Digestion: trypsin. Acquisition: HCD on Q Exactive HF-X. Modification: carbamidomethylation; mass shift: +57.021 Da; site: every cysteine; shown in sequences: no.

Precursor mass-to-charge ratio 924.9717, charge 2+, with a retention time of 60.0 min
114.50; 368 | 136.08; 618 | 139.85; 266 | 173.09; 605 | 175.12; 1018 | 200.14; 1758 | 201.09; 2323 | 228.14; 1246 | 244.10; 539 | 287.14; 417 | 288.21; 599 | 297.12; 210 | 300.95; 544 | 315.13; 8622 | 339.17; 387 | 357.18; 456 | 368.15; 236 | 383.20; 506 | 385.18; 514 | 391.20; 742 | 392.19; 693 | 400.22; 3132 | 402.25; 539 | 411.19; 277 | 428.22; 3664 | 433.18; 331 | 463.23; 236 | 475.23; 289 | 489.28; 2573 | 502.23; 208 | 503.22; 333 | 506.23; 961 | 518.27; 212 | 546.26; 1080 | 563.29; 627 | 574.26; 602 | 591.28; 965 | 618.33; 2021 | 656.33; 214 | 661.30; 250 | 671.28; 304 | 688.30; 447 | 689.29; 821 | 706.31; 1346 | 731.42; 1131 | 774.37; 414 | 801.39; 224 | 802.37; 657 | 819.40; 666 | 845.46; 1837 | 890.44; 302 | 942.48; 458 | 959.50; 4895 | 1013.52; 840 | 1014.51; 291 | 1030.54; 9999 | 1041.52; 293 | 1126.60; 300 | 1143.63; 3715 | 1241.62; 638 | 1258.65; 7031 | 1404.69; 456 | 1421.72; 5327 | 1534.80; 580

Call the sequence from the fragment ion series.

The precursor's neutral mass is 1847.929 Da, given m/z 924.9717 and charge 2+.

From a start of water plus a proton (19.018), the y ions read from the C-terminal end:
y1 175.12: +156.10 = R
y2 288.21: +113.09 = L/I
y3 402.25: +114.04 = N
y4 489.28: +87.03 = S
y5 618.33: +129.05 = E
y6 731.42: +113.09 = L/I
y7 845.46: +114.04 = N
y8 959.50: +114.04 = N
y9 1030.54: +71.04 = A
y10 1143.63: +113.09 = L/I
y11 1258.65: +115.02 = D
y12 1421.72: +163.07 = Y
y13 1534.80: +113.08 = L/I
The last y ion falls 314.14 short of MH+, which corresponds to possibly Q + W

Starting from a proton (1.007), the b series reads from the N-terminus:
b2 201.09: +200.08 = possibly A + E
b3 315.13: +114.04 = N
b4 428.22: +113.09 = L/I
b5 591.28: +163.06 = Y
b6 706.31: +115.03 = D
b7 819.40: +113.09 = L/I
b8 890.44: +71.04 = A

Result: <200.08>NLYDLANNLESNLR, incomplete where a mass is shown. Leu and Ile weigh the same, so both are written L.

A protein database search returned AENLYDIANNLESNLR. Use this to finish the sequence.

200.08: AE, 200.080 by calculation
Whole peptide: calculated 1847.901 Da, measured 1847.929.

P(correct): 99%
Fragment matches:
| m/z | ion |
|---|---|
| 136.08 | Imm-Y |
| 173.09 | a_2 |
| 175.12 | y_1 |
| 200.14 | int NL-CO |
| 201.09 | b_2 |
| 228.14 | int NL |
| 244.10 | int EN |
| 287.14 | a_3 |
| 288.21 | y_2 |
| 297.12 | b_3-H2O |
| 315.13 | b_3 |
| 339.17 | int ENL-H2O |
| 357.18 | int ENL |
| 391.20 | int NLY |
| 392.19 | int LYD |
| 400.22 | a_4 |
| 402.25 | y_3 |
| 411.19 | b_4-NH3 |
| 428.22 | b_4 |
| 463.23 | int YDIA |
| 489.28 | y_4 |
| 506.23 | int NLYD |
| 563.29 | a_5 |
| 574.26 | b_5-NH3 |
| 591.28 | b_5 |
| 618.33 | y_5 |
| 688.30 | b_6-H2O |
| 689.29 | b_6-NH3 |
| 706.31 | b_6 |
| 731.42 | y_6 |
| 801.39 | b_7-H2O |
| 802.37 | b_7-NH3 |
| 819.40 | b_7 |
| 845.46 | y_7 |
| 890.44 | b_8 |
| 942.48 | y_8-NH3 |
| 959.50 | y_8 |
| 1013.52 | y_9-NH3 |
| 1030.54 | y_9 |
| 1126.60 | y_10-NH3 |
| 1143.63 | y_10 |
| 1241.62 | y_11-NH3 |
| 1258.65 | y_11 |
| 1404.69 | y_12-NH3 |
| 1421.72 | y_12 |
| 1534.80 | y_13 |